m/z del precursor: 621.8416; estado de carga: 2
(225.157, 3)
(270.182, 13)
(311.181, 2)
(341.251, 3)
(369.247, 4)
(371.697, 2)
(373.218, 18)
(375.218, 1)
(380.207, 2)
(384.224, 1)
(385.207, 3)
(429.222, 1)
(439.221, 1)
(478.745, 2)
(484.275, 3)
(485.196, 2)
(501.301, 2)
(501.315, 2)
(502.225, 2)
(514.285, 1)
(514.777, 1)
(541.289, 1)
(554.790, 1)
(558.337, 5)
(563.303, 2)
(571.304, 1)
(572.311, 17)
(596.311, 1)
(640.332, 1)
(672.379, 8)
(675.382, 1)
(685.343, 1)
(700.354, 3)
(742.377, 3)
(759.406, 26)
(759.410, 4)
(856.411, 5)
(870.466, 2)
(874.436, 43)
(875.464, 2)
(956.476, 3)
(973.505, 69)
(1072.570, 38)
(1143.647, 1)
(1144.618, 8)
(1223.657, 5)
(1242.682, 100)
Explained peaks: b3+ (270.182); a4+ (341.251); b4+ (369.247); y7-NH3++ (371.697); y3+ (373.218); y7++ (380.207); int(GKPT) (384.224); int(AVVD) (385.207); y9-NH3++ (478.745); b5+ (484.275); y4+ (501.315); y5+ (558.337); y11-H2O++ (563.303); b6+ (571.304); y11++ (572.311); y6+ (672.379); b7+ (685.343); b8+ (742.377); y7+ (759.410); y8-H2O+ (856.411); b9+ (870.466); y8+ (874.436); y9-NH3+ (956.476); y9+ (973.505); y10+ (1072.570); prec+ (1242.682)
Peptide call: VAVVDSNGKPTR
P(correct): 0.99
Other contenders: n/a
Calculated monoisotopic mass: 1241.6728 Da
Mass error: -3.3 ppm
Share of listed intensity explained: 84%
Bonds covered: 9 of 11
Protein's organism: Caulobacter vibrioides
Residues the ladder does not order: P10-R12

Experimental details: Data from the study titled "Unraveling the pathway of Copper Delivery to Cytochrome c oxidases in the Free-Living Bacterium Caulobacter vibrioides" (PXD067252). Taxon: Caulobacter vibrioides NA1000. Conditions of this sample: strain: NA1000; material: whole cells. The enzyme used for digestion was trypsin. MS/MS acquired on timsTOF Pro.